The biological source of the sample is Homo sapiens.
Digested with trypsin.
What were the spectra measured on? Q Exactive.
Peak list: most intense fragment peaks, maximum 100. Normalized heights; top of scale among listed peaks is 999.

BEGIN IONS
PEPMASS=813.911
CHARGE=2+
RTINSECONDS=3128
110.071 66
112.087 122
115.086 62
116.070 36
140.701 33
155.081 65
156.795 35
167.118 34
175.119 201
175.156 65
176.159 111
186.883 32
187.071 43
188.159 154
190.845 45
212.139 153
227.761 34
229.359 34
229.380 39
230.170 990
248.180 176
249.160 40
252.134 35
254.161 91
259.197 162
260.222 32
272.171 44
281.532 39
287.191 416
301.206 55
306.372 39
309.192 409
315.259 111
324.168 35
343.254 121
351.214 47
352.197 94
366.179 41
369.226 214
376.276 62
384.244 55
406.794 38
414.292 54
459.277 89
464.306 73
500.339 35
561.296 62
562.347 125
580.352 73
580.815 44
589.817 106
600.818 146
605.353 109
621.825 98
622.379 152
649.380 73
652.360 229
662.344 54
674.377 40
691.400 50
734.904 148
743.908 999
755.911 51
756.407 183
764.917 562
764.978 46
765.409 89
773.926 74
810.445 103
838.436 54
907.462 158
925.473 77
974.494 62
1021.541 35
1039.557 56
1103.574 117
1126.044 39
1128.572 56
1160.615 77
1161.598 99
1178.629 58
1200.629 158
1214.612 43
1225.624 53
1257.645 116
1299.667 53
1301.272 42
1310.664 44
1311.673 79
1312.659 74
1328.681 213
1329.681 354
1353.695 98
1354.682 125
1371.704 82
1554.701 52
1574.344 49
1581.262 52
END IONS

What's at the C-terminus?
Arginine, written R.

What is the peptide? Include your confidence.
(tmt)-GPPGNWS(ph)PRPPR
Posterior probability: 0.99

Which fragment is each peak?
175.119 (y1 +R), 272.171 (y2 +P), 369.226 (y3 +P), 622.379 (y5 +PR), 287.191 (b1 +(tmt)-G), 384.244 (b2 +P), 652.360 (b5 +PGN), 838.436 (b6 +W), 254.161 (y2-H2O), 351.214 (y3-H2O), 352.197 (y3-NH3), 605.353 (y5-NH3), 691.400 (y6-H3PO4), 621.825 (y11-H3PO4^2), 907.462 (b7-H3PO4), 1160.615 (b9-H3PO4), 580.815 (b9-H3PO4^2), 259.197 (a1), 810.445 (a6), 764.917 (precursor-H3PO4^2), 252.134 (internal PPG), 366.179 (internal PPGN), 112.087 (imm(R-NH3)), 230.170 (tag ion)

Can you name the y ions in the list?
y1, y2, y3 and y5.

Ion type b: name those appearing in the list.
b1, b2, b5 and b6.

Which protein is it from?
Sequestosome-1 (SQSTM1, Q13501), residues 201 to 212.